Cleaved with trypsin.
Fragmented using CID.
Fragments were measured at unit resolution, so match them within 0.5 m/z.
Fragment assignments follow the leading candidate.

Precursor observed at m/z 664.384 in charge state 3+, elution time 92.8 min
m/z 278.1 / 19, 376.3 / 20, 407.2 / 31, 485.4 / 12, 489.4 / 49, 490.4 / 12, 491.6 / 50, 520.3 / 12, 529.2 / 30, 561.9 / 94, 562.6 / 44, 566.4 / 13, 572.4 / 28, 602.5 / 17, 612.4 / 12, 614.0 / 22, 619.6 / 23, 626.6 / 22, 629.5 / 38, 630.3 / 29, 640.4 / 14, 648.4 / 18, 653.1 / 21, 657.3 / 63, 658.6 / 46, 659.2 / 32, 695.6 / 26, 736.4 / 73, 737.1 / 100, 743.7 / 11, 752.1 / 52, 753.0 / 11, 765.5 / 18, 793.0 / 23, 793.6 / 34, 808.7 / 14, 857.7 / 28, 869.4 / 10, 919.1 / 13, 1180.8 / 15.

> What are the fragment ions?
{"y5++": 561.9, "y8++": 736.4, "b5+": 657.3, "b10++": 752.1, "y8+++": 491.6, "y2+": 489.4, "p-H2O+++": 658.6, "b3+": 407.2, "y9+++": 529.2, "y10+++": 572.4, "y10++": 857.7, "b9++": 695.6, "y9++": 793.0, "y6++": 619.6, "b8++": 614.0, "y11+++": 626.6, "y1+": 376.3, "b2+": 278.1, "y4+": 765.5, "y3+": 602.5, "b11++": 808.7, "b5-NH3+": 640.4, "y2+ isotope": 490.4, "b4+": 520.3, "b7+": 869.4}

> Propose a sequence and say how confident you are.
{"NYELHPDK(tmt)YILK(tmt)": 0.99}

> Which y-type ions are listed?
y1, y2, y3, y4, y5, y6, y8, y9, y10 and y11.

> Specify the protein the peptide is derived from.
Cathepsin D (Ctsd, P18242), residues 344 to 355; number of other genes with the same peptide: 1.

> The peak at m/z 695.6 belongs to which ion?
Peak at m/z 695.6, assigned b9++: the first 9 residues (NYELHPDKY), charge 2+.

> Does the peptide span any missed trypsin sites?
Yes: after K8 (1 in all).